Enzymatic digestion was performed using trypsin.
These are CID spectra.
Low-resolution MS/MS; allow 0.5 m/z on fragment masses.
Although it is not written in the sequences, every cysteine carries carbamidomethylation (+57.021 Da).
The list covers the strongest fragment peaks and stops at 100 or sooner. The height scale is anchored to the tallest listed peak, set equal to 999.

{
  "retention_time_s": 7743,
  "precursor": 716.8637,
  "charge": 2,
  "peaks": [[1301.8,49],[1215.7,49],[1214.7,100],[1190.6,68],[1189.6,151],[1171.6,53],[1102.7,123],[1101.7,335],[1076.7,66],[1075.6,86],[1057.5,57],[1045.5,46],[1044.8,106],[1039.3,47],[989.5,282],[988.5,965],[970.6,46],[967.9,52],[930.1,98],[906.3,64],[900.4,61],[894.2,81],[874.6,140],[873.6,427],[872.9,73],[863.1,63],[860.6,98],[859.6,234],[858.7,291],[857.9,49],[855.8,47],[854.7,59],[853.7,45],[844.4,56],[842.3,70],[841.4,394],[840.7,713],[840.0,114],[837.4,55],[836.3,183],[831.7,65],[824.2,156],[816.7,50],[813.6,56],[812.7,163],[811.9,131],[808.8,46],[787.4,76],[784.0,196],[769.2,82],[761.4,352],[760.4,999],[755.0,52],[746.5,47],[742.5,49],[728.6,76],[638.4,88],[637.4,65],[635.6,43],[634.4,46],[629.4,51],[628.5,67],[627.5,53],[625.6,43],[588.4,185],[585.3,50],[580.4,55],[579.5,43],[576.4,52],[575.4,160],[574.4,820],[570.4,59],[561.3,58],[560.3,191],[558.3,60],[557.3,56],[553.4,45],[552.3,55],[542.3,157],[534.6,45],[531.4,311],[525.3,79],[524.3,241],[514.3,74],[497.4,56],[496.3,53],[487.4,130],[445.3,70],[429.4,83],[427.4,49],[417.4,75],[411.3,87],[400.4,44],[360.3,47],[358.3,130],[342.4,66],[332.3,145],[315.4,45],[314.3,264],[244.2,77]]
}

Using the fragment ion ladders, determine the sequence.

Precursor at m/z 716.8637 and 2+, hence neutral mass 1431.713 Da.

y ions in order from the C-terminus, measured from water plus a proton (19.018):
y2 244.2: +225.2 = a gap that could be K/Q + P
y3 358.3: +114.1 = N
y4 487.4: +129.1 = E
y5 574.4: +87.0 = S
y6 760.4: +186.0 = W
y7 873.6: +113.2 = L/I
y8 988.5: +114.9 = D
y9 1101.7: +113.2 = L/I
y10 1214.7: +113.0 = L/I
y11 1301.8: +87.1 = S
The whole peptide (MH+) lies 130.9 above the last y ion, matching M

In the b series, reading runs from the N-terminus and begins at a proton (1.007):
b ion 332.3: +331.3 = an open gap
b ion 445.3: +113.0 = L/I
b ion 560.3: +115.0 = D
b ion 859.6: +299.3 = a gap that could be L/I + W
b ion 1075.6: +216.0 = a gap that could be D + T, or E + S
b ion 1189.6: +114.0 = N
Last b ion to MH+ minus water: 225.1 = a gap that could be K/Q + P

Combined: MSLLDLWSEN<225.2>. These steps give only the mass of each gap. I and L are not distinguished.

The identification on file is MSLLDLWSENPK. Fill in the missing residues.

225.2: PK, 225.148 by calculation
The whole peptide comes to 1431.707 Da, against 1431.713 measured.

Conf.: very strong, 99%
Assigned peaks:
m/z 760.4: y6
m/z 988.5: y8
m/z 574.4: y5
m/z 873.6: y7
m/z 761.4: y6 iso1
m/z 1101.7: y9
m/z 989.5: y8 iso1
m/z 314.3: b3-H2O
m/z 859.6: b7
m/z 560.3: b5
m/z 575.4: y5 iso1
m/z 542.3: b5-H2O
m/z 1189.6: b10
m/z 332.3: b3
m/z 874.6: y7 iso1
m/z 487.4: y4
m/z 358.3: y3
m/z 1102.7: y9 iso1
m/z 1214.7: y10
m/z 860.6: b7 iso1
m/z 1075.6: b9
m/z 244.2: y2
m/z 417.4: a4
m/z 445.3: b4
m/z 1190.6: b10 iso1
m/z 1076.7: b9 iso1
m/z 561.3: b5 iso1
m/z 1057.5: b9-H2O
m/z 557.3: y5-NH3
m/z 1171.6: b10-H2O
m/z 1301.8: y11
m/z 427.4: b4-H2O
m/z 1215.7: y10 iso1
m/z 970.6: y8-H2O